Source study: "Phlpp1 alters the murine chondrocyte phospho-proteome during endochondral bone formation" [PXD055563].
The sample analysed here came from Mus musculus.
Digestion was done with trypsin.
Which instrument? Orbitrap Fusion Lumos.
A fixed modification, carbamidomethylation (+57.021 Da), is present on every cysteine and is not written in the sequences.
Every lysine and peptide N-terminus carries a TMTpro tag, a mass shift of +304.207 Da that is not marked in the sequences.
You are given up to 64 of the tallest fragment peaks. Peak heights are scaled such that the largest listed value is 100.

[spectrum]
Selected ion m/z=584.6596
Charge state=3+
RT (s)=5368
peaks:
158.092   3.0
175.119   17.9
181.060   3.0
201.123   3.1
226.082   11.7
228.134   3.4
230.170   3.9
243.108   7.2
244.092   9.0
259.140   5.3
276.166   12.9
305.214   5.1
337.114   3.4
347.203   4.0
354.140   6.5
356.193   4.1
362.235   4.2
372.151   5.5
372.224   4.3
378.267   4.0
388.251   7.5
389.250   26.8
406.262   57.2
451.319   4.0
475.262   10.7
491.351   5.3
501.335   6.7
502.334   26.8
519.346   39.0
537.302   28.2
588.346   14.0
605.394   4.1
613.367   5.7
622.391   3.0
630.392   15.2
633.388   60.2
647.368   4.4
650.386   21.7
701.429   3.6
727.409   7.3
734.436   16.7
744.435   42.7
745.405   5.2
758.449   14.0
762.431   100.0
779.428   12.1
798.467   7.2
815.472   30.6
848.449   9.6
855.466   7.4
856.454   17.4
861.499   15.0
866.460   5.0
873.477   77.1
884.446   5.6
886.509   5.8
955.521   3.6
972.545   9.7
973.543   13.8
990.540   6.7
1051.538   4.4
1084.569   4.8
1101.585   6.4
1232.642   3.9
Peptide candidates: {"TMLESAGGLIQTAR": "fairly confident, 95%"}
Modified residues: only the fixed ones; Calculated monoisotopic mass: 1750.9572 Da; Error: -0.1 ppm; Source protein: Talin-1 (Tln1, P26039); Protein positions: 1605-1618; Organism: Mus musculus; Neutral mass: 1750.957 Da
Fragment annotation: y1-NH3 at 158.092; y1 at 175.119; GGL internal at 228.134; whole tag at 305.214; y3 at 347.203; a1 at 378.267; b1 at 406.262; y4 at 475.262; b2 at 537.302; y5 at 588.346; a3 at 622.391; b3 at 650.386; y6 at 701.429; y7 at 758.449; b4 at 779.428; y8 at 815.472; b5-H2O at 848.449; b5 at 866.460; y9 at 886.509; y10 at 973.543; b8 at 1051.538; y11-H2O at 1084.569